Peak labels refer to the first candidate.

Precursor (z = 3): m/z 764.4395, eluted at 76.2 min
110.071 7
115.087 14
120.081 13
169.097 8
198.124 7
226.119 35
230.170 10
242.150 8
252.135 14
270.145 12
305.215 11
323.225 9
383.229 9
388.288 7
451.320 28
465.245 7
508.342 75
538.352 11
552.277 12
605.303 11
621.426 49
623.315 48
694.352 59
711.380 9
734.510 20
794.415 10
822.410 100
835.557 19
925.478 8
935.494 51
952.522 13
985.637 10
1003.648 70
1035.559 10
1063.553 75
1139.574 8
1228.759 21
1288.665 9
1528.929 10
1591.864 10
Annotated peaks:
451.32	y1
508.34	y2
621.43	y3
734.51	y4
835.56	y5
1003.65	y7
1228.76	y9
465.25	b1
552.28	b2
623.32	b3
694.35	b4
822.41	b5
935.49	b6
1063.55	b7
1288.67	b9
985.64	y7-H2O
605.30	b3-H2O
794.42	a5
1035.56	a7
169.10	int PA
198.12	int QP-CO
226.12	int QP
242.15	int QL
252.14	int PAT-H2O
270.15	int PAT
383.23	int PATL
305.22	intact tag
Peptide call: [TMTpro]-C[Carbamidomethyl]SAAQLQPQPATLLGK[TMTpro]
Assignment confidence: 99%
Other contenders: -
Theoretical neutral mass: 2290.2964 Da
Share of listed intensity explained: 86%
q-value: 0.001
From protein: Numb-like protein (Numbl, A1L1I3)
Residues: 526-541
Organism: Rattus norvegicus
Observed mass: 2290.297 Da
Residues the ladder does not order: P8-Q9, P10-A11

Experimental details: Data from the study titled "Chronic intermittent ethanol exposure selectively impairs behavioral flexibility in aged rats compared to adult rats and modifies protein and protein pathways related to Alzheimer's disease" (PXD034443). The origin of the sample is Rattus norvegicus. The sample: material: hippocampus; time: young adult (8 weeks old at start); tmt mix: ethanol gavage and water gavage rats; fraction: 12. Proteins were cut into peptides with trypsin. Acquisition was done on Q Exactive HF.